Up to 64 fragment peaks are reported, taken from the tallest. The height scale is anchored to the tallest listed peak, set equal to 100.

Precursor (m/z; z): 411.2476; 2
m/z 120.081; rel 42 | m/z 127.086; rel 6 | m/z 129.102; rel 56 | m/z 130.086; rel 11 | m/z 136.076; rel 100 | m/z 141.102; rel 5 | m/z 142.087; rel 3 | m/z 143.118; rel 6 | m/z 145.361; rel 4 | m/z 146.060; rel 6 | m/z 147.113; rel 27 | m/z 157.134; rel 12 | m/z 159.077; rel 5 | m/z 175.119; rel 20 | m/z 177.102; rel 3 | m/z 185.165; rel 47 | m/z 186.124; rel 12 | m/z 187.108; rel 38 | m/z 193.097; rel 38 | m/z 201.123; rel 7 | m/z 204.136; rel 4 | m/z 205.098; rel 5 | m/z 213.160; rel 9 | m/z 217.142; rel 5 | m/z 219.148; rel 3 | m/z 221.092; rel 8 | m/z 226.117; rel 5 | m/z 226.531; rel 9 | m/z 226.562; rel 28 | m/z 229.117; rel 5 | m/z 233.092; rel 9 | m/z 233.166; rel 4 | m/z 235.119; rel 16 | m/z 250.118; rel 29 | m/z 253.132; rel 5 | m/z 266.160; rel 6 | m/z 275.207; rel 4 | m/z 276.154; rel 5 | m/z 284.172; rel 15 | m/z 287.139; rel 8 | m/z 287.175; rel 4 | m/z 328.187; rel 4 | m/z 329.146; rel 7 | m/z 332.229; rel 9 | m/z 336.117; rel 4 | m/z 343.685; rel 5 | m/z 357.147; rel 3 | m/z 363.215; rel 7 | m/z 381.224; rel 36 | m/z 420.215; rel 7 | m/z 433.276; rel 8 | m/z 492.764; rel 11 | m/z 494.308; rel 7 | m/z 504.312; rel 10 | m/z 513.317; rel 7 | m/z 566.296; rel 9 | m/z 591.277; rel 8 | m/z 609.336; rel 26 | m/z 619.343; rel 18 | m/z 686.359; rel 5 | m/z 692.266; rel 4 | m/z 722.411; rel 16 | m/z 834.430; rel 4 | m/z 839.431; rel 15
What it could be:
#1 VLDLPHK (confidence 99%)
Molecular formula: C38H64N10O10 | Calculated mass: 820.4807 Da | Explained intensity: 29% | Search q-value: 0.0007
Ion assignments:
m/z 120.081; rel 42; label unassigned | m/z 127.086; rel 6; label unassigned | m/z 129.102; rel 56; label y(1)-H2O | m/z 130.086; rel 11; label y(1)-NH3 | m/z 136.076; rel 100; label unassigned | m/z 141.102; rel 5; label unassigned | m/z 142.087; rel 3; label unassigned | m/z 143.118; rel 6; label unassigned | m/z 145.361; rel 4; label unassigned | m/z 146.060; rel 6; label unassigned | m/z 147.113; rel 27; label y(1) | m/z 157.134; rel 12; label unassigned | m/z 159.077; rel 5; label unassigned | m/z 175.119; rel 20; label unassigned | m/z 177.102; rel 3; label unassigned | m/z 185.165; rel 47; label a(2) | m/z 186.124; rel 12; label unassigned | m/z 187.108; rel 38; label unassigned | m/z 193.097; rel 38; label unassigned | m/z 201.123; rel 7; label unassigned | m/z 204.136; rel 4; label unassigned | m/z 205.098; rel 5; label unassigned | m/z 213.160; rel 9; label b(2) | m/z 217.142; rel 5; label unassigned | m/z 219.148; rel 3; label unassigned | m/z 221.092; rel 8; label unassigned | m/z 226.117; rel 5; label unassigned | m/z 226.531; rel 9; label unassigned | m/z 226.562; rel 28; label unassigned | m/z 229.117; rel 5; label unassigned | m/z 233.092; rel 9; label unassigned | m/z 233.166; rel 4; label unassigned | m/z 235.119; rel 16; label unassigned | m/z 250.118; rel 29; label unassigned | m/z 253.132; rel 5; label unassigned | m/z 266.160; rel 6; label y(2)-H2O | m/z 275.207; rel 4; label unassigned | m/z 276.154; rel 5; label unassigned | m/z 284.172; rel 15; label y(2) | m/z 287.139; rel 8; label unassigned | m/z 287.175; rel 4; label unassigned | m/z 328.187; rel 4; label b(3) | m/z 329.146; rel 7; label unassigned | m/z 332.229; rel 9; label unassigned | m/z 336.117; rel 4; label unassigned | m/z 343.685; rel 5; label unassigned | m/z 357.147; rel 3; label unassigned | m/z 363.215; rel 7; label y(3)-H2O | m/z 381.224; rel 36; label y(3) | m/z 420.215; rel 7; label unassigned | m/z 433.276; rel 8; label unassigned | m/z 492.764; rel 11; label unassigned | m/z 494.308; rel 7; label y(4) | m/z 504.312; rel 10; label unassigned | m/z 513.317; rel 7; label unassigned | m/z 566.296; rel 9; label unassigned | m/z 591.277; rel 8; label unassigned | m/z 609.336; rel 26; label y(5) | m/z 619.343; rel 18; label unassigned | m/z 686.359; rel 5; label unassigned | m/z 692.266; rel 4; label unassigned | m/z 722.411; rel 16; label unassigned | m/z 834.430; rel 4; label unassigned | m/z 839.431; rel 15; label unassigned

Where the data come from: Species sampled: Fervidobacterium changbaicum. Sample details: strain: CBS-1; genome: CP026721. The protease here was trypsin. Recorded on Orbitrap Exploris 480.